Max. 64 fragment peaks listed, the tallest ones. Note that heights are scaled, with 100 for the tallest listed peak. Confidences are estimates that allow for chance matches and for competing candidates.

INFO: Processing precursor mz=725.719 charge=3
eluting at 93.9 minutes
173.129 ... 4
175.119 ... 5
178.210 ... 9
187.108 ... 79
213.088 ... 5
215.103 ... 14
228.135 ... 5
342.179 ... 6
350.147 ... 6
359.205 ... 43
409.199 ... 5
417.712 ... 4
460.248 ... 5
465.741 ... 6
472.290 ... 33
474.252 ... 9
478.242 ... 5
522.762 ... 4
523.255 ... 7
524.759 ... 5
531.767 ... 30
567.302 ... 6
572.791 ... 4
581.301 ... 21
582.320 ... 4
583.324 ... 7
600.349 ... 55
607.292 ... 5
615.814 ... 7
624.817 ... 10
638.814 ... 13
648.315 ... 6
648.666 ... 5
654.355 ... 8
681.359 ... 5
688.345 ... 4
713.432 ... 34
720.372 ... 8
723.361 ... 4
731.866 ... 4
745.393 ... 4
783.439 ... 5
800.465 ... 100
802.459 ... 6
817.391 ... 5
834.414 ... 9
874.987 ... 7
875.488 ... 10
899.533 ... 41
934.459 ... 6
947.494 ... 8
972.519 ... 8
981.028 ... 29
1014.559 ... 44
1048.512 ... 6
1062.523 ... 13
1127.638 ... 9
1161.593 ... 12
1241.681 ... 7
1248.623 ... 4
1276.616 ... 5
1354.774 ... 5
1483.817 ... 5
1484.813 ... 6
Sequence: DVPDHKELNLDVSIQLPSR, possible, 50%; alternatively DVPDHKELNLDVSLQLPSR, possible, 50%
Mass alone cannot separate the I and L versions.
Marked peaks for the leading candidate:
mz,ion
175.119,y1
187.108,a2
213.088,PD internal
215.103,b2
228.135,y4-NH3++
342.179,y3-NH3
350.147,PDH internal
359.205,y3
472.290,y4
478.242,PDHK internal
524.759,b9++
572.791,b10-NH3++
581.301,b10++
583.324,y5-NH3
600.349,y5
638.814,b11++
654.355,y17+++
688.345,b12++
713.432,y6
720.372,PDHKEL internal
731.866,b13++
783.439,y7-NH3
800.465,y7
874.987,y15++
875.488,y15++ M+1
899.533,y8
934.459,b8
972.519,y17-NH3++
981.028,y17++
1014.559,y9
1048.512,b9
1127.638,y10
1161.593,b10
1241.681,y11
1248.623,a11
1276.616,b11
1354.774,y12
1483.817,y13
1484.813,y13 M+1

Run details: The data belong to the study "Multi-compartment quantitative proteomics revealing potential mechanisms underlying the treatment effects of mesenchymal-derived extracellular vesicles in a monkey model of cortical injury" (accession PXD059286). Species of origin: Macaca mulatta. Sample conditions: material: depleted plasma; health: cortical injury of primary motor cortex; time: 14 days after injury (before second infusion). Enzyme: trypsin. Data were collected with HCD fragmentation on Orbitrap Fusion Lumos.